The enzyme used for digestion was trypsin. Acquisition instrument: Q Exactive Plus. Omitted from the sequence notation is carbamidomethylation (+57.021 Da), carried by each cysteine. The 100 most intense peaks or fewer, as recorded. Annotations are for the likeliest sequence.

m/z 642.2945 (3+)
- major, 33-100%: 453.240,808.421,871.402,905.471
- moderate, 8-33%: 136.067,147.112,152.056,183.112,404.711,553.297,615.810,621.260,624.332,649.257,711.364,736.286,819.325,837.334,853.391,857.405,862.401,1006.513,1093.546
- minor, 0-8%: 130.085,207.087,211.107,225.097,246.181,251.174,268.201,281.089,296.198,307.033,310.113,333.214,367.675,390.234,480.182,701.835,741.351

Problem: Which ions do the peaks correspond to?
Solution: 147.112: y1 | 246.181: y2 | 333.214: y3 | 390.234: y4 | 553.297: y5 | 624.332: y6 | 711.364: y7 | 808.421: y8 | 404.711: y8(2+) | 905.471: y9 | 453.240: y9(2+) | 1006.513: y10 | 1093.546: y11 | 615.810: y12(2+) | 701.835: y14(2+) | 281.089: b2 | 130.085: y1-NH3 | 857.405: y17-H3PO4(2+) | 183.112: b2-H3PO4 | 296.198: b3-H3PO4 | 367.675: b7-H3PO4(2+) | 207.087: int. HS-H2O | 225.097: int. HS | 310.113: int. GDH

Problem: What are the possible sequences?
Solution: LS(+79.97)LEGDHSTPPSAYGSVK
Posterior probability: 0.99
Could also be: none close